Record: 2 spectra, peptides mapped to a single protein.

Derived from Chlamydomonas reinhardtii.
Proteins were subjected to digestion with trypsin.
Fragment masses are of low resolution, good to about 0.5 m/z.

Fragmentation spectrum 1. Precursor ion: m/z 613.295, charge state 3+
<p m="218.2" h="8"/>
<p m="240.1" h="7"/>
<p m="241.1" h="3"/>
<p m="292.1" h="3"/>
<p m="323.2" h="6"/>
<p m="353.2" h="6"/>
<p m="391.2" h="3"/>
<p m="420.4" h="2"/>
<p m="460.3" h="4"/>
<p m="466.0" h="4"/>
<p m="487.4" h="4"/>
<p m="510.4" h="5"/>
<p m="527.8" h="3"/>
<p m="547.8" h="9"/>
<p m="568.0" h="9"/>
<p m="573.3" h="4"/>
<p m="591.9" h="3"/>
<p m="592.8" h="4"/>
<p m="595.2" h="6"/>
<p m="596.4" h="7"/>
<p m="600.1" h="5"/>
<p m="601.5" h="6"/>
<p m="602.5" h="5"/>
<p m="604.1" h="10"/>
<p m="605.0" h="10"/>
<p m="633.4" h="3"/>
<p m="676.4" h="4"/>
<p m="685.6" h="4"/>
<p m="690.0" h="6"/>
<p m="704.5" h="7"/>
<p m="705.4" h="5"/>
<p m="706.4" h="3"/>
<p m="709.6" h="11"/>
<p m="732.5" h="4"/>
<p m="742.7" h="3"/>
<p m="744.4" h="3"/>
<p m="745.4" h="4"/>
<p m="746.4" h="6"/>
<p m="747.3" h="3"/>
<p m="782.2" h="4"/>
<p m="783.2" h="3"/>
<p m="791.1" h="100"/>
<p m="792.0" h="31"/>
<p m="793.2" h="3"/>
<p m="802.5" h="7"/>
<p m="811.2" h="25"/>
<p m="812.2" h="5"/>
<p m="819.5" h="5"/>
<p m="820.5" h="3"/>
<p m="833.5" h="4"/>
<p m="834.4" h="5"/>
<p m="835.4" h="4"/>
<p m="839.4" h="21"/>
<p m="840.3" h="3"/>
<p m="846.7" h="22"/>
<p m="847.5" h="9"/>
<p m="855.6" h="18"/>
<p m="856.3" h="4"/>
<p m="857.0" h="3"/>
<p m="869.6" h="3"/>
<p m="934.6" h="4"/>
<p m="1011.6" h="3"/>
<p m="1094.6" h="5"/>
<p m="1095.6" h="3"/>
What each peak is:
y2: 218.2
b2-H2O: 240.1
y4: 460.3
b8 2+: 510.4
y9 2+: 547.8
b9 2+: 568.0
y5: 573.3
b10 2+: 633.4
b11 2+: 690.0
y6: 704.5
b6: 744.4
b12 2+: 746.4
y13 2+: 791.1
b13 2+: 811.2
y7: 819.5
y7 iso1: 820.5
b14 2+ or y14-H2O 2+: 846.7
y14 2+: 855.6
y8: 934.6
y9: 1094.6
y9 iso1: 1095.6
First choice: KEPNFKC(cam)DDMIIEAK 99%

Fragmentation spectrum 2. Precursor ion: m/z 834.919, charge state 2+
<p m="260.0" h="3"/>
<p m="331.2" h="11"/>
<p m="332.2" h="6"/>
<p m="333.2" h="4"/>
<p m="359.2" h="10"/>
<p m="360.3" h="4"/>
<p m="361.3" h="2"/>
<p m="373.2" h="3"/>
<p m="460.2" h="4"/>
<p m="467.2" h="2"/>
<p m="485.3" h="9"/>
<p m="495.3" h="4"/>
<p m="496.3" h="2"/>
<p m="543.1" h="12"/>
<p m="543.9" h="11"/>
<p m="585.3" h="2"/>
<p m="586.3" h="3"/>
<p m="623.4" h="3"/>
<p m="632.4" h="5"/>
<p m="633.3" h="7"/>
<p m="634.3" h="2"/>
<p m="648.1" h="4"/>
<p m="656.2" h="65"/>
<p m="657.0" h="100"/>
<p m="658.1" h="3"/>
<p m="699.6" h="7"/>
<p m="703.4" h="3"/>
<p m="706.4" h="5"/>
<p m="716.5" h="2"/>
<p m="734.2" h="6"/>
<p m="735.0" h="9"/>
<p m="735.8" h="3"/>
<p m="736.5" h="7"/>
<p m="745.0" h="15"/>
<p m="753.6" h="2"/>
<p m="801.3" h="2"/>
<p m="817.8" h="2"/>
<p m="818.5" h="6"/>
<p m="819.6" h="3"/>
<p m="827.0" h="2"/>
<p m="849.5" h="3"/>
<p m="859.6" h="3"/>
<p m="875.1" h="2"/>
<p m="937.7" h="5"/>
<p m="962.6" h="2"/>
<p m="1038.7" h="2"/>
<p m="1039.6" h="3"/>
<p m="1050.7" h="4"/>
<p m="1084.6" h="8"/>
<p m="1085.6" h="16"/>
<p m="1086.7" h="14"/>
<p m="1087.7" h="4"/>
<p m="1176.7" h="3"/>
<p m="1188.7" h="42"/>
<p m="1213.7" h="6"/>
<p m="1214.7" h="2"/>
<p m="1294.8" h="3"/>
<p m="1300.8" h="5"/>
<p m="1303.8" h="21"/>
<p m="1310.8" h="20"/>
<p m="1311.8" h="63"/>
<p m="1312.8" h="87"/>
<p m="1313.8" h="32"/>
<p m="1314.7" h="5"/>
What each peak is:
a4: 331.2
b4: 359.2
y8-H2O 2+: 485.3
y4: 495.3
y9 2+: 543.1
b6: 585.3
y5: 632.4
y11 2+: 656.2
y9: 1084.6
y10: 1213.7
y10 iso1: 1214.7
y11: 1310.8
First choice: AMGVPEPELIHYNAK 99%

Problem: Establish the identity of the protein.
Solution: 38 kDa ribosome-associated protein (Rap38, Q6Y682).

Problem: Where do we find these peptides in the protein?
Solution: AMGVPEPELIHYNAK (297-311), KEPNFKCDDMIIEAK (366-380).

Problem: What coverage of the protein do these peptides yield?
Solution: 30 of 401 amino acid residues (7%).